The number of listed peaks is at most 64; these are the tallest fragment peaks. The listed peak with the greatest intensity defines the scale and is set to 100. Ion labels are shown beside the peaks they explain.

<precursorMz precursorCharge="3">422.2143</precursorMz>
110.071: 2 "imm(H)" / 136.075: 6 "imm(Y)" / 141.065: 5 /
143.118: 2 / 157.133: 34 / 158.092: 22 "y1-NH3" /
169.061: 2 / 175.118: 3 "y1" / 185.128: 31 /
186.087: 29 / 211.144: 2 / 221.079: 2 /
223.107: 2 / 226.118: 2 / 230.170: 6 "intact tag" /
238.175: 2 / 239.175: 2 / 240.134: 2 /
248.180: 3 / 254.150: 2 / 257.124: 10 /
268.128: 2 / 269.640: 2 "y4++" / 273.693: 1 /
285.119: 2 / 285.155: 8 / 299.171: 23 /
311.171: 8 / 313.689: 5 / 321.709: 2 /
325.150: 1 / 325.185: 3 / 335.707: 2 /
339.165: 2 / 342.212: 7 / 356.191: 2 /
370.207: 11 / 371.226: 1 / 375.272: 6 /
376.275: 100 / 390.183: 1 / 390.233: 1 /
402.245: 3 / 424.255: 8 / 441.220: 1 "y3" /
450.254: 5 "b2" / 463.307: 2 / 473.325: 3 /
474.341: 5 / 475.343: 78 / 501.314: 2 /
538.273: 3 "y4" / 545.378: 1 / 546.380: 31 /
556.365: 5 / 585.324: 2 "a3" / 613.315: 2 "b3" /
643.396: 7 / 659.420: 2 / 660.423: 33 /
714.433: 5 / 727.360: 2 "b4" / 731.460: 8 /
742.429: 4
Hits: {"[TMT6plex]-YGYNPEHR": "strong, 90%"}
Mods: a TMT 6/10/11-plex tag on the N-terminus | Formula: C54[13C]4H82N15[15N]O16 | Matched intensity: 10% | Bonds covered: 5 of 7 | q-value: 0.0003 | Protein: ABC transporter ATP-binding protein (DQK91_09845, A0A6P1ZGQ5) | Location: 127-134 | Taxon: Oceanidesulfovibrio marinus

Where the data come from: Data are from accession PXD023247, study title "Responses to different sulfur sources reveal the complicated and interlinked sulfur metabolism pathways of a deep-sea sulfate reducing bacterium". Derived from Oceanidesulfovibrio marinus. Experimental condition: run type: fraction series; strain: CS1; material: cells. For digestion, trypsin was used. Instrument = Q Exactive Plus; fragmentation = HCD.